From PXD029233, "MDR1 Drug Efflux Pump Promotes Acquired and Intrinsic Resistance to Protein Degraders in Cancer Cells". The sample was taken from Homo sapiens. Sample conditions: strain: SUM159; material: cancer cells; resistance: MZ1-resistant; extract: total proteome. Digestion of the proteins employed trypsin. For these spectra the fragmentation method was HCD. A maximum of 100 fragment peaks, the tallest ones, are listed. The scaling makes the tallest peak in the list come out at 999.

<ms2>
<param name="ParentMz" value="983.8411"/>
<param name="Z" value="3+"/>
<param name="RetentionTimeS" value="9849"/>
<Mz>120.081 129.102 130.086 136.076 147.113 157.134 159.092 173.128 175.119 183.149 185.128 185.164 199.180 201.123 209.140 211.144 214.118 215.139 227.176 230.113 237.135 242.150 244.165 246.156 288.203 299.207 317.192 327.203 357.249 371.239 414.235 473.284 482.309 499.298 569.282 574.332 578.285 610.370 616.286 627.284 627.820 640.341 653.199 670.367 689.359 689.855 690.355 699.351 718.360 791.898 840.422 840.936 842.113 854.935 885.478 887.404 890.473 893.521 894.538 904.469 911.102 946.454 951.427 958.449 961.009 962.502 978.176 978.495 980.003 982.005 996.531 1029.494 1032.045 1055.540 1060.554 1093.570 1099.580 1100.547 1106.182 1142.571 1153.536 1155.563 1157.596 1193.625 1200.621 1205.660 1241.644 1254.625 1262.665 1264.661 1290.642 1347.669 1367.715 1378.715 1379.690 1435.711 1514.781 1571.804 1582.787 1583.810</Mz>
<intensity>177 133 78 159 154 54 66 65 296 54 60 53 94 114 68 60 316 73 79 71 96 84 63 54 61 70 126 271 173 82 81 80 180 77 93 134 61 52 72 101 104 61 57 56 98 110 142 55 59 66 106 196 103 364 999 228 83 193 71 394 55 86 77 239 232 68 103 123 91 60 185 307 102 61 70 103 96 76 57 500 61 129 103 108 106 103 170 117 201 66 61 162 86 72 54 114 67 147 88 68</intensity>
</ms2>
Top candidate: RATVAPEDVSEVIFGHVLAAGC[Carbamidomethyl]GQNPVR (0.99)
Chemical formula: C127H205N39O40S; Monoisotopic mass: 2948.4927 Da; Precursor error: +3.0 ppm; Share of listed intensity explained: 45%; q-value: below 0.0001; Source protein: Acetyl-CoA acetyltransferase, cytosolic (ACAT2, Q9BWD1); Location: 44-71; Species: Homo sapiens; Stretches of unproven order: R1-A5, P6-D8, V9-S10, G23-N25, P26-V27
Fragment annotation: 175.119 (y1), 371.239 (y3), 670.367 (y6), 887.404 (y8), 958.449 (y9), 1029.494 (y10), 1142.571 (y11), 1241.644 (y12), 1378.715 (y13), 689.855 (y13^2), 1435.711 (y14), 718.360 (y14^2), 1582.787 (y15), 791.898 (y15^2), 962.502 (y18^2), 1055.540 (y20^2), 499.298 (b5), 840.422 (b8), 1155.563 (b11), 578.285 (b11^2), 1254.625 (b12), 627.820 (b12^2), 1367.715 (b13), 1514.781 (b14), 1571.804 (b15), 854.935 (b16^2), 904.469 (b17^2), 961.009 (b18^2), 996.531 (b19^2), 1032.045 (b20^2), 1060.554 (b21^2), 569.282 (b11-H2O^2), 1379.690 (b27-NH3^2), 157.134 (internal LA-CO), 173.128 (internal TV-CO), 185.128 (internal LA), 201.123 (internal TV), 209.140 (internal HV-CO), 237.135 (internal HV), 120.081 (imm(F)), 690.355 (y13^2 M+1)